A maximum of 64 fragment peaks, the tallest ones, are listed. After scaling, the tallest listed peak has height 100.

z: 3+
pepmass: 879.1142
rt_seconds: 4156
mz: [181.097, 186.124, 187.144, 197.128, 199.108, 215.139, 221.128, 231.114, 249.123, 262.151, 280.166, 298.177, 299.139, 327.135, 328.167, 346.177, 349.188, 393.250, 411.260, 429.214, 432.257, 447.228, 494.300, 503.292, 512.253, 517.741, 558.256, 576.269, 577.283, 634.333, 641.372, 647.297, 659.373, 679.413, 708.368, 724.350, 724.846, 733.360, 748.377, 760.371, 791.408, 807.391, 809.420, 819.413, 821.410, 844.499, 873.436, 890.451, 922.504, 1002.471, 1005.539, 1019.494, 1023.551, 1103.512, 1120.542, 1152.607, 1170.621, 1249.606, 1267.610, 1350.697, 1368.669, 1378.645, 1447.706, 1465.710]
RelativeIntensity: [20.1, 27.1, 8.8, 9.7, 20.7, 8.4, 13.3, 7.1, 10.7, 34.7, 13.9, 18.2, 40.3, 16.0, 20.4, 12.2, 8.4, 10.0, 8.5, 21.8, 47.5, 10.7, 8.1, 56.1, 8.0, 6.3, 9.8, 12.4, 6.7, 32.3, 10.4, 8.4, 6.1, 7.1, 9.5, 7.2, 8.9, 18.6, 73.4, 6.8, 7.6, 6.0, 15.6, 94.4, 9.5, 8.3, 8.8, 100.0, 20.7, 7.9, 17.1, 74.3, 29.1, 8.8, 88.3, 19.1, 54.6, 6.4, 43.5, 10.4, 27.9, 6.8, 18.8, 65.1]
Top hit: YYGKPVTITFPTFTEAANMAGISR 0.99
Formula: C121H183N29O35S
Calculated monoisotopic mass: 2634.3152 Da
Matched intensity: 89%
Cleavages seen: 18 of 23
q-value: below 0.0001
Observed mass: 2634.321 Da
Fragment annotation: 262.151 -> y2 | 432.257 -> y4 | 503.292 -> y5 | 634.333 -> y6 | 748.377 -> y7 | 819.413 -> y8 | 890.451 -> y9 | 1019.494 -> y10 | 1120.542 -> y11 | 1267.610 -> y12 | 1368.669 -> y13 | 1465.710 -> y14 | 733.360 -> y14(2+) | 327.135 -> b2 | 512.253 -> b4 | 708.368 -> b6 | 809.420 -> b7 | 922.504 -> b8 | 1023.551 -> b9 | 1170.621 -> b10 | 873.436 -> b15(2+) | 1002.471 -> y10-NH3 | 1103.512 -> y11-NH3 | 1249.606 -> y12-H2O | 1447.706 -> y14-H2O | 724.350 -> y14-H2O(2+) | 724.846 -> y14-NH3(2+) | 346.177 -> b6-NH3(2+) | 791.408 -> b7-H2O | 1005.539 -> b9-H2O | 1152.607 -> b10-H2O | 1350.697 -> b12-H2O | 299.139 -> a2 | 181.097 -> int. PT-H2O | 186.124 -> int. GK | 187.144 -> int. TI-CO | 197.128 -> int. PV | 199.108 -> int. PT | 215.139 -> int. TI | 221.128 -> int. TF-CO | 231.114 -> int. TF-H2O | 249.123 -> int. TF | 280.166 -> int. PVT-H2O | 298.177 -> int. PVT | 349.188 -> int. YGK | 411.260 -> int. PVTI | 576.269 -> int. PTFTE | 659.373 -> int. PVTITF

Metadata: The specimen is from Maribacter sp. MAR_2009_72. The study asks how particle-associated Maribacter strains degrade laminarin without a canonical polysaccharide utilization locus. Maribacter sp. MAR_2009_72 was grown on limiting casamino acids alone or with added laminarin, glucose or galactose, in triplicate cultures, and whole-cell proteomes were compared. Recorded for this sample: strain: MAR_2009_72 (DSM 29384); material: cells; medium: HaHa_100V with 0.3 g/L casamino acids; treatment: galactose; dose: 2 g/L; time: harvest at OD600 0.25. Proteins were digested with trypsin. MS/MS on Q Exactive HF, fragmentation by HCD.